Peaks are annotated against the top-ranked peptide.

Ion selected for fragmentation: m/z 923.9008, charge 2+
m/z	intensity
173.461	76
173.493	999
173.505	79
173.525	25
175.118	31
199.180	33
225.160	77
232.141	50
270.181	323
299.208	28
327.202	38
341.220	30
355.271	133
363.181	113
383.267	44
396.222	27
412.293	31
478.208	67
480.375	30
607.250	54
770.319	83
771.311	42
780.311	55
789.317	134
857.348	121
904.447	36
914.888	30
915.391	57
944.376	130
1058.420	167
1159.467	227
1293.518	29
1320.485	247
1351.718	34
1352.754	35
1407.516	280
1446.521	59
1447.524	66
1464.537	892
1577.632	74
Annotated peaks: 175.118 y1 +R, 232.141 y2 +G, 363.181 y3 +M, 478.208 y4 +D, 607.250 y5 +E, 770.319 y6 +Y, 857.348 y7 +S, 944.376 y8 +S, 1058.420 y9 +N, 1159.467 y10 +T, 1320.485 y11 +C(+58.01), 1407.516 y12 +S, 1464.537 y13 +G, 1577.632 y14 +I, 789.317 y14^2, 270.181 b3 +VGL, 383.267 b4 +I, 1446.521 y13-H2O, 1447.524 y13-NH3, 780.311 y14-H2O^2, 355.271 a4, 914.888 precursor-H2O^2, 915.391 precursor-NH3^2, 341.220 int(GLIG)
Best hit: VGLIGSC(+58.01)TNSSYEDMGR
Reliability: 0.99
Chemical formula: C74H119N21O30S2; Calculated mass: 1845.7873 Da; Backbone bonds with an ion: 14 of 16; Precursor neutral mass: 1845.787 Da; Stretches of unproven order: V1-L3

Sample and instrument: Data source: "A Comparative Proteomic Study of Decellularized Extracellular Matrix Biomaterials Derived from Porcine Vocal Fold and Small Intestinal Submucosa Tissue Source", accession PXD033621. Species sampled: Sus scrofa. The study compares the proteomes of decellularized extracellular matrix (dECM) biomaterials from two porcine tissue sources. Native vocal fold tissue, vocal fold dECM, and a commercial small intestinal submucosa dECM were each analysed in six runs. Experimental condition: material: vocal fold; treatment: decellularized. Protease used: trypsin. The instrument in this experiment was Orbitrap Fusion.